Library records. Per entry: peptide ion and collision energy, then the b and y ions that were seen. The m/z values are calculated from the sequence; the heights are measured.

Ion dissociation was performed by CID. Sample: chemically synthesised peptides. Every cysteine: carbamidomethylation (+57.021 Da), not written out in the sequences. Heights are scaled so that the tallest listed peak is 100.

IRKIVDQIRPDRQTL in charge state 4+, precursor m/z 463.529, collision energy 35
1. 132.102 = 1 y1
2. 199.647 = 1 b3++
3. 204.151 = 1 b5+++
4. 233.150 = 2 y2
5. 242.494 = 10 b6+++
6. 256.189 = 8 b4++
7. 259.158 = 1 y4++
8. 270.192 = 4 b2
9. 285.180 = 1 b7+++
10. 305.724 = 7 b5++
11. 322.875 = 1 b8+++
12. 333.530 = 1 y8+++
13. 361.208 = 1 y3
14. 363.237 = 20 b6++
15. 365.198 = 2 y6++
16. 374.908 = 6 b9+++
17. 376.216 = 1 y9+++
18. 398.287 = 18 b3
19. 407.259 = 3 b10+++
20. 414.558 = 1 y10+++
21. 427.266 = 3 b7++
22. 443.249 = 7 y7++
23. 445.602 = 15 b11+++
24. 447.581 = 5 y11+++
25. 485.276 = 1 y12+++
26. 497.635 = 6 b12+++
27. 499.791 = 20 y8++
28. 511.371 = 8 b4
29. 517.309 = 8 y4
30. 527.974 = 2 y13+++
31. 540.322 = 3 b13+++
32. 561.859 = 3 b9++
33. 563.820 = 92 y9++
34. 574.004 = 2 b14+++
35. 580.008 = 13 y14+++
36. 610.385 = 5 b10++
37. 610.440 = 5 b5
38. 621.333 = 100 y10++
39. 632.336 = 1 y5
40. 667.899 = 1 b11++
41. 670.868 = 38 y11++
42. 725.467 = 3 b6
43. 727.410 = 4 y12++
44. 729.389 = 3 y6
45. 745.949 = 1 b12++
46. 853.525 = 1 b7
47. 869.508 = 1 y14++

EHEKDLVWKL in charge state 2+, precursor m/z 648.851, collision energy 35
1. 260.197 = 29 y2
2. 267.109 = 13 b2
3. 320.140 = 3 b5++
4. 387.231 = 6 y6++
5. 396.151 = 15 b3
6. 426.217 = 3 b7++
7. 446.276 = 45 y3
8. 451.279 = 1 y7++
9. 519.256 = 16 b8++
10. 524.246 = 7 b4
11. 545.345 = 13 y4
12. 583.304 = 100 b9++
13. 584.330 = 53 y9++
14. 658.429 = 16 y5
15. 752.357 = 10 b6
16. 773.456 = 14 y6
17. 851.426 = 43 b7
18. 901.551 = 20 y7
19. 1030.593 = 26 y8
20. 1037.505 = 45 b8
21. 1165.600 = 1 b9
22. 1167.652 = 1 y9

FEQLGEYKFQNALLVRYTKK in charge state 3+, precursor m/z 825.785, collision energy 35
1. 270.163 = 1 y4++
2. 275.208 = 1 y2
3. 277.118 = 7 b2
4. 348.214 = 1 y5++
5. 376.255 = 1 y3
6. 397.748 = 1 y6++
7. 405.177 = 12 b3
8. 454.290 = 2 y7++
9. 498.245 = 1 b8++
10. 510.832 = 1 y8++
11. 518.261 = 6 b4
12. 539.319 = 3 y4
13. 546.350 = 4 y9++
14. 575.282 = 2 b5
15. 603.372 = 4 y10++
16. 667.401 = 1 y11++
17. 695.420 = 9 y5
18. 704.325 = 6 b6
19. 728.349 = 26 b12++
20. 740.935 = 16 y12++
21. 784.891 = 4 b13++
22. 794.488 = 20 y6
23. 804.983 = 32 y13++
24. 841.433 = 2 b14++
25. 867.388 = 5 b7
26. 886.515 = 30 y14++
27. 907.572 = 15 y7
28. 951.036 = 8 y15++
29. 969.018 = 4 b16++
30. 979.547 = 100 y16++
31. 995.483 = 3 b8
32. 1020.656 = 7 y8
33. 1036.089 = 53 y17++
34. 1050.549 = 3 b17++
35. 1091.693 = 25 y9
36. 1100.118 = 24 y18++
37. 1101.073 = 16 b18++
38. 1142.552 = 5 b9
39. 1165.121 = 78 b19++
40. 1205.736 = 2 y10
41. 1270.610 = 2 b10
42. 1333.795 = 1 y11
43. 1384.653 = 1 b11
44. 1455.690 = 1 b12
45. 1480.863 = 2 y12
46. 1568.774 = 1 b13
47. 1681.858 = 1 b14
48. 1780.927 = 1 b15

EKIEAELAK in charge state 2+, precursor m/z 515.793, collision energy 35
1. 147.113 = 1 y1
2. 218.150 = 7 y2
3. 258.145 = 6 b2
4. 330.682 = 1 y6++
5. 331.234 = 11 y3
6. 350.679 = 1 b6++
7. 371.229 = 20 b3
8. 387.224 = 3 y7++
9. 407.221 = 1 b7++
10. 451.271 = 21 y8++
11. 460.277 = 9 y4
12. 500.271 = 4 b4
13. 531.314 = 26 y5
14. 571.309 = 1 b5
15. 660.356 = 44 y6
16. 700.351 = 4 b6
17. 773.440 = 100 y7
18. 813.435 = 1 b7
19. 884.472 = 5 b8
20. 901.535 = 1 y8

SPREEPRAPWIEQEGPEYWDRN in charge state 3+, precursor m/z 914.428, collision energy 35
1. 289.162 = 5 y2
2. 300.143 = 2 b5++
3. 341.193 = 3 b3
4. 348.669 = 1 b6++
5. 404.189 = 3 y3
6. 426.720 = 5 b7++
7. 441.691 = 2 y6++
8. 462.238 = 3 b8++
9. 470.236 = 7 b4
10. 583.249 = 2 y9++
11. 590.268 = 2 y4
12. 599.278 = 52 b5
13. 647.278 = 2 y10++
14. 660.346 = 8 b11++
15. 696.331 = 3 b6
16. 724.868 = 28 b12++
17. 753.331 = 13 y5
18. 768.342 = 6 y12++
19. 788.897 = 10 b13++
20. 852.432 = 16 b7
21. 853.418 = 46 b14++
22. 861.381 = 14 y13++
23. 881.929 = 26 b15++
24. 882.374 = 26 y6
25. 923.469 = 1 b8
26. 930.455 = 4 b16++
27. 945.426 = 2 y15++
28. 979.427 = 8 y7
29. 994.977 = 33 b17++
30. 1020.522 = 8 b9
31. 1023.477 = 3 y16++
32. 1036.448 = 22 y8
33. 1072.003 = 100 y17++
34. 1076.508 = 12 b18++
35. 1136.525 = 8 y18++
36. 1165.491 = 5 y9
37. 1169.548 = 4 b19++
38. 1201.046 = 9 y19++
39. 1206.601 = 2 b10
40. 1227.062 = 55 b20++
41. 1293.549 = 8 y10
42. 1319.686 = 1 b11
43. 1327.623 = 2 y21++
44. 1422.592 = 2 y11
45. 1448.728 = 1 b12
46. 1535.676 = 1 y12
47. 1576.787 = 1 b13
48. 1762.851 = 1 b15
49. 1818.808 = 2 y14
50. 1889.845 = 1 y15

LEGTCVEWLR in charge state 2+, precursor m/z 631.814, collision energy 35
1. 243.134 = 21 b2
2. 288.203 = 14 y2
3. 300.155 = 4 b3
4. 401.203 = 6 b4
5. 431.716 = 7 y6++
6. 474.282 = 29 y3
7. 482.239 = 2 y7++
8. 510.750 = 8 y8++
9. 561.234 = 5 b5
10. 575.271 = 10 y9++
11. 603.325 = 52 y4
12. 660.302 = 6 b6
13. 702.393 = 22 y5
14. 789.345 = 8 b7
15. 862.424 = 40 y6
16. 963.472 = 9 y7
17. 975.424 = 13 b8
18. 1020.493 = 100 y8
19. 1088.508 = 10 b9
20. 1149.536 = 4 y9

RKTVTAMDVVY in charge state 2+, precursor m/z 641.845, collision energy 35
1. 182.081 = 1 y1
2. 281.150 = 7 y2
3. 285.203 = 1 b2
4. 329.206 = 1 b6++
5. 380.218 = 1 y3
6. 386.251 = 2 b3
7. 394.726 = 3 b7++
8. 452.239 = 17 b8++
9. 485.319 = 4 b4
10. 501.774 = 100 b9++
11. 551.308 = 91 b10++
12. 586.367 = 4 b5
13. 626.285 = 1 y5
14. 657.404 = 5 b6
15. 697.323 = 1 y6
16. 788.445 = 8 b7
17. 798.370 = 1 y7
18. 897.439 = 1 y8
19. 903.472 = 12 b8
20. 998.486 = 1 y9
21. 1002.540 = 21 b9
22. 1101.609 = 3 b10
23. 1126.581 = 1 y10

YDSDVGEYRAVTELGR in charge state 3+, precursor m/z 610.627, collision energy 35
1. 173.116 = 1 y3++
2. 175.119 = 1 y1
3. 232.140 = 1 y2
4. 279.098 = 11 b2
5. 288.161 = 1 y5++
6. 345.224 = 2 y3
7. 366.130 = 3 b3
8. 373.214 = 2 y7++
9. 451.264 = 2 y8++
10. 474.267 = 4 y4
11. 481.157 = 6 b4
12. 532.796 = 18 y9++
13. 543.230 = 4 b9++
14. 575.315 = 19 y5
15. 578.749 = 10 b10++
16. 580.225 = 12 b5
17. 597.317 = 11 y10++
18. 625.828 = 54 y11++
19. 628.283 = 3 b11++
20. 637.246 = 2 b6
21. 674.383 = 2 y6
22. 675.362 = 20 y12++
23. 678.807 = 4 b12++
24. 732.876 = 9 y13++
25. 743.328 = 3 b13++
26. 745.420 = 4 y7
27. 766.289 = 2 b7
28. 776.392 = 100 y14++
29. 799.870 = 2 b14++
30. 828.381 = 4 b15++
31. 833.905 = 21 y15++
32. 901.521 = 1 y8
33. 929.352 = 1 b8
34. 1064.585 = 1 y9
35. 1085.453 = 1 b9
36. 1156.491 = 1 b10
37. 1193.627 = 1 y10

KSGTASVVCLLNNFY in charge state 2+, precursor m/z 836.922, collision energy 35
1. 273.156 = 1 b3
2. 316.174 = 1 b7++
3. 329.150 = 8 y2
4. 374.203 = 1 b4
5. 443.193 = 5 y3
6. 445.241 = 5 b5
7. 502.266 = 1 b10++
8. 532.273 = 5 b6
9. 557.235 = 14 y4
10. 631.341 = 29 b7
11. 670.320 = 17 y5
12. 672.851 = 19 b13++
13. 730.409 = 59 b8
14. 746.385 = 100 b14++
15. 783.404 = 10 y6
16. 890.440 = 16 b9
17. 943.434 = 40 y7
18. 1003.524 = 33 b10
19. 1042.503 = 21 y8
20. 1116.608 = 58 b11
21. 1141.571 = 4 y9
22. 1228.603 = 5 y10
23. 1230.651 = 18 b12
24. 1299.640 = 1 y11
25. 1344.694 = 14 b13
26. 1400.688 = 1 y12
27. 1457.709 = 1 y13
28. 1491.762 = 1 b14
29. 1544.741 = 1 y14

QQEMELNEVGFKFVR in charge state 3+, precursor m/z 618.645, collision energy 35
1. 175.119 = 1 y1
2. 257.124 = 2 b2
3. 274.187 = 1 y2
4. 275.179 = 1 y4++
5. 348.713 = 2 y5++
6. 377.224 = 16 y6++
7. 386.167 = 1 b3
8. 421.256 = 5 y3
9. 426.758 = 22 y7++
10. 491.279 = 11 y8++
11. 517.208 = 1 b4
12. 548.301 = 45 y9++
13. 549.351 = 5 y4
14. 604.843 = 61 y10++
15. 646.250 = 1 b5
16. 669.364 = 100 y11++
17. 696.419 = 2 y5
18. 717.340 = 2 b12++
19. 734.884 = 65 y12++
20. 753.441 = 11 y6
21. 759.334 = 1 b6
22. 790.874 = 11 b13++
23. 799.406 = 64 y13++
24. 840.409 = 1 b14++
25. 852.509 = 2 y7
26. 873.377 = 1 b7
27. 981.552 = 1 y8
28. 1002.420 = 2 b8
29. 1101.488 = 1 b9
30. 1158.510 = 1 b10
31. 1305.578 = 1 b11

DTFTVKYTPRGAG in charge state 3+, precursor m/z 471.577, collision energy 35
1. 147.076 = 1 y2
2. 204.098 = 1 y3
3. 217.082 = 9 b2
4. 229.130 = 2 y5++
5. 279.653 = 1 y6++
6. 360.199 = 7 y4
7. 361.185 = 3 y7++
8. 364.150 = 2 b3
9. 425.233 = 9 y8++
10. 428.216 = 4 b7++
11. 457.252 = 28 y5
12. 478.740 = 1 b8++
13. 525.291 = 19 y10++
14. 527.266 = 1 b9++
15. 558.299 = 3 y6
16. 564.266 = 2 b5
17. 598.825 = 100 y11++
18. 633.828 = 2 b11++
19. 649.349 = 1 y12++
20. 669.346 = 5 b12++
21. 692.361 = 1 b6
22. 721.363 = 4 y7
23. 849.458 = 1 y8
24. 855.425 = 1 b7
25. 956.472 = 1 b8

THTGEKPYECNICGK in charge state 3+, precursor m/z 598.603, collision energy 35
1. 199.095 = 1 b4++
2. 204.134 = 2 y2
3. 239.114 = 22 b2
4. 239.128 = 22 y4++
5. 296.150 = 1 y5++
6. 340.162 = 3 b3
7. 364.165 = 4 y3
8. 376.165 = 1 y6++
9. 376.190 = 1 b7++
10. 397.183 = 1 b4
11. 440.686 = 1 y7++
12. 457.722 = 1 b8++
13. 477.249 = 2 y4
14. 522.218 = 2 y8++
15. 522.243 = 2 b9++
16. 526.226 = 3 b5
17. 570.744 = 12 y9++
18. 591.292 = 3 y5
19. 602.259 = 1 b10++
20. 634.792 = 8 y10++
21. 654.321 = 2 b6
22. 659.280 = 1 b11++
23. 699.313 = 2 y11++
24. 715.822 = 2 b12++
25. 727.824 = 53 y12++
26. 751.323 = 6 y6
27. 751.373 = 6 b7
28. 778.348 = 100 y13++
29. 795.837 = 1 b13++
30. 824.348 = 5 b14++
31. 846.877 = 1 y14++
32. 880.365 = 4 y7
33. 914.437 = 1 b8
34. 1043.428 = 2 y8
35. 1043.479 = 2 b9
36. 1140.481 = 9 y9
37. 1203.510 = 1 b10
38. 1268.576 = 1 y10
39. 1317.553 = 1 b11
40. 1397.619 = 1 y11
41. 1430.637 = 1 b12